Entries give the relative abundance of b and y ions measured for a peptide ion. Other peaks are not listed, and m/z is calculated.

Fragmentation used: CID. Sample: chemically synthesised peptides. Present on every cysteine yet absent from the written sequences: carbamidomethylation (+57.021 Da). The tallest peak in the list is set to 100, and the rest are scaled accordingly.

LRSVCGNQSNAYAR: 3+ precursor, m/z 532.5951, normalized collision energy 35
175.119 5 y1+
246.156 15 y2+
270.192 7 b2+
297.653 5 y5++
308.665 3 b5++
337.176 3 b6++
341.169 7 y6++
394.198 17 b7++
405.199 20 y7++
409.219 47 y3+
456.293 13 b4+
458.227 88 b8++
462.220 3 y8++
480.257 43 y4+
490.731 17 y9++
501.743 50 b9++
558.764 15 b10++
570.746 12 y10++
594.299 100 y5+
616.324 22 b5+
663.796 10 y12++
673.345 8 b6+
675.815 7 b12++
681.331 78 y6+
711.333 10 b13++
787.388 17 b7+
809.390 12 y7+
915.447 7 b8+
1002.479 2 b9+

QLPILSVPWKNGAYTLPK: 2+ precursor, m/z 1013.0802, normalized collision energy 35
339.203 2 b3+
357.250 3 y3+
452.287 2 b4+
458.297 4 y4+
565.371 4 b5+
581.853 1 b10++
589.322 2 y10++
621.361 5 y5+
637.848 4 y11++
638.874 2 b11++
652.403 3 b6+
687.382 2 y12++
730.898 4 y13++
749.419 4 y7+
751.471 7 b7+
784.435 4 b14++
787.440 4 y14++
834.959 4 b15++
843.983 2 y15++
848.524 2 b8+
863.462 8 y8+
891.501 3 b16++
892.509 76 y16++
940.027 3 b17++
949.051 10 y17++
991.557 16 y9+
1034.603 1 b9+
1162.698 1 b10+
1177.636 3 y10+
1274.689 100 y11+
1276.741 4 b11+
1373.758 9 y12+
1404.800 2 b13+
1460.790 16 y13+
1567.863 2 b14+
1573.874 5 y14+
1668.911 1 b15+
1781.995 12 b16+
1784.010 4 y16+

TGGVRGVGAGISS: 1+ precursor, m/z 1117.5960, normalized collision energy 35
315.166 2 b4+
471.267 54 b5+
491.246 4 y6+
528.289 9 b6+
590.314 2 y7+
627.357 12 b7+
647.336 8 y8+
684.379 13 b8+
755.416 16 b9+
803.437 14 y9+
812.437 15 b10+
902.505 11 y10+
925.521 24 b11+
959.527 52 y11+
1012.553 100 b12+
1016.548 23 y12+